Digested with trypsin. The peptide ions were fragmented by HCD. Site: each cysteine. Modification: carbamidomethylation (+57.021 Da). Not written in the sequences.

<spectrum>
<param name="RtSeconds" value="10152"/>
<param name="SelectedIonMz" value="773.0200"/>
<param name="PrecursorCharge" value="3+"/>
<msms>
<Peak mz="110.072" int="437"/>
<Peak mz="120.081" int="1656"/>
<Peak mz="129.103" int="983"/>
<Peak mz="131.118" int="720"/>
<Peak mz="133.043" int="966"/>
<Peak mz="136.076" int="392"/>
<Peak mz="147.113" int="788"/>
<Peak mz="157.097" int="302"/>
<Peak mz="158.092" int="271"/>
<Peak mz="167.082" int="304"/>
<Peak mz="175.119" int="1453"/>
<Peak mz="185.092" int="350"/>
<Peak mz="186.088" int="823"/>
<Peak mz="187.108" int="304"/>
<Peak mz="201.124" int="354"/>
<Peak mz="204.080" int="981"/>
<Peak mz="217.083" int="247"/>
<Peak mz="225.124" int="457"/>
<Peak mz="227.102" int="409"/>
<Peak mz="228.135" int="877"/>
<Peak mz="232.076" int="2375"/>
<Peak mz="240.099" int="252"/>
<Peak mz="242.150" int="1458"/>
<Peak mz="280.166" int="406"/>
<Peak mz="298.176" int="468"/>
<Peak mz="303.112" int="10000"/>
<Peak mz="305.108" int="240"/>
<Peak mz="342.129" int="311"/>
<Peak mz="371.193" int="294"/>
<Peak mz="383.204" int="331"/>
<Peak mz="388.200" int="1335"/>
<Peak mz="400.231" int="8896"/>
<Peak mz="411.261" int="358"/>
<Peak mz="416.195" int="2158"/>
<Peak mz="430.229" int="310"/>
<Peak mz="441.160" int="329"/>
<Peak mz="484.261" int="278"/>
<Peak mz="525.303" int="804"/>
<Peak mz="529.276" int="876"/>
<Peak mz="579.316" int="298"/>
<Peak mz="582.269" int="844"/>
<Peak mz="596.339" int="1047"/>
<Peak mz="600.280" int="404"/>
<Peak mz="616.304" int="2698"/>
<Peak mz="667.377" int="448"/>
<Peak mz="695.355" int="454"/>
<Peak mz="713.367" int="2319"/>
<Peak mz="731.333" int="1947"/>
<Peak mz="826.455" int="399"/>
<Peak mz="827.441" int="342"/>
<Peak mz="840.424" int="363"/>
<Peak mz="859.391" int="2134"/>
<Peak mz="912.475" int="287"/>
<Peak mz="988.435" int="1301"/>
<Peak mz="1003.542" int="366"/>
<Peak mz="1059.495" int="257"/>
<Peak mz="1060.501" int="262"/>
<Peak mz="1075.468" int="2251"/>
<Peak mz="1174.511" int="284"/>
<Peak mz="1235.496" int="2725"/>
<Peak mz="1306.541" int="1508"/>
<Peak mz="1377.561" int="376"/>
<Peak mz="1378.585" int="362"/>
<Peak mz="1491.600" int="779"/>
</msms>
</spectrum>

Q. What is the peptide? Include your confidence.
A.
1. CAAIPSLLNAACSEQDSEPGAR	highly likely, 90%

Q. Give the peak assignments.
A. 175.119 [y1], 400.231 [y4], 529.276 [y5], 616.304 [y6], 731.333 [y7], 859.391 [y8], 988.435 [y9], 1075.468 [y10], 1235.496 [y11], 1306.541 [y12], 1377.561 [y13], 1491.600 [y14], 232.076 [b2], 303.112 [b3], 416.195 [b4], 600.280 [b6], 713.367 [b7], 826.455 [b8], 158.092 [y1-17], 383.204 [y4-17], 582.269 [b6-18], 695.355 [b7-18], 133.043 [a1], 204.080 [a2], 388.200 [a4], 157.097 [internal PS-28], 167.082 [internal PS-18], 185.092 [internal PS], 186.088 [internal NA], 201.124 [internal SL], 217.083 [internal SE], 227.102 [internal EP], 228.135 [internal LN], 280.166 [internal IPS-18], 298.176 [internal IPS], 411.261 [internal IPSL], 525.303 [internal PSLLN], 596.339 [internal PSLLNA]

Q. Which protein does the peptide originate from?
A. Mediator of RNA polymerase II transcription subunit 12 (MED12, Q93074), residues 1149 to 1170.

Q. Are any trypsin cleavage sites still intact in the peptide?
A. Count: 0.

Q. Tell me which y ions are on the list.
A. y1, y4, y5, y6, y7, y8, y9, y10, y11, y12, y13 and y14.